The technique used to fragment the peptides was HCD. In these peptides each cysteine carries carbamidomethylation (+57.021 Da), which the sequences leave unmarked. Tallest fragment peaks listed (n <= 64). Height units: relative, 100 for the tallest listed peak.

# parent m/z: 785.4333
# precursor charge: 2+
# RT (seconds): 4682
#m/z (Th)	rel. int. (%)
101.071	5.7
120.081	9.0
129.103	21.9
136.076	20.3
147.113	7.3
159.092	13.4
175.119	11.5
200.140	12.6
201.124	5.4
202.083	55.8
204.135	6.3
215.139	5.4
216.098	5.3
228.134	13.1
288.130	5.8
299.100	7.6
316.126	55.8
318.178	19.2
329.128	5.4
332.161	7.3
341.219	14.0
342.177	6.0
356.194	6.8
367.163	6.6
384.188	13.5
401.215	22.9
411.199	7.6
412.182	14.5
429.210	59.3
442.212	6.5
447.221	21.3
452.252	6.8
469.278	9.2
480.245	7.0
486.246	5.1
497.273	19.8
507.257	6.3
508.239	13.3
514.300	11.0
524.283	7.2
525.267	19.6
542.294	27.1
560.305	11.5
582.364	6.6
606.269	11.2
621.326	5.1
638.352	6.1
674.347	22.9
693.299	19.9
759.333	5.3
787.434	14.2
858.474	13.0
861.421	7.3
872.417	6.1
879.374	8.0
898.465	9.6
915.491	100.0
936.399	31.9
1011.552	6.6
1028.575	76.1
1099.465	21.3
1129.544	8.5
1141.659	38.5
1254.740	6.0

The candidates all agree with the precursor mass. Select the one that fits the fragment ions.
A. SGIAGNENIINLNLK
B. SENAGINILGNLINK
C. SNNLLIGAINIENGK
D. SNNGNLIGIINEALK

C

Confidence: confident
Marked peaks: 147.113 [y1], 204.135 [y2], 318.178 [y3], 447.221 [y4], 560.305 [y5], 674.347 [y6], 787.434 [y7], 858.474 [y8], 915.491 [y9], 1028.575 [y10], 1141.659 [y11], 1254.740 [y12], 202.083 [b2], 316.126 [b3], 429.210 [b4], 542.294 [b5], 129.103 [y1-H2O], 898.465 [y9-NH3], 1011.552 [y10-NH3], 299.100 [b3-NH3], 411.199 [b4-H2O], 412.182 [b4-NH3], 524.283 [b5-H2O], 525.267 [b5-NH3], 638.352 [b6-NH3], 288.130 [a3], 401.215 [a4], 514.300 [a5], 200.140 [internal-NL-CO], 228.134 [internal-NL], 341.219 [internal-NLL], 342.177 [internal-NNL], 356.194 [internal-GAIN]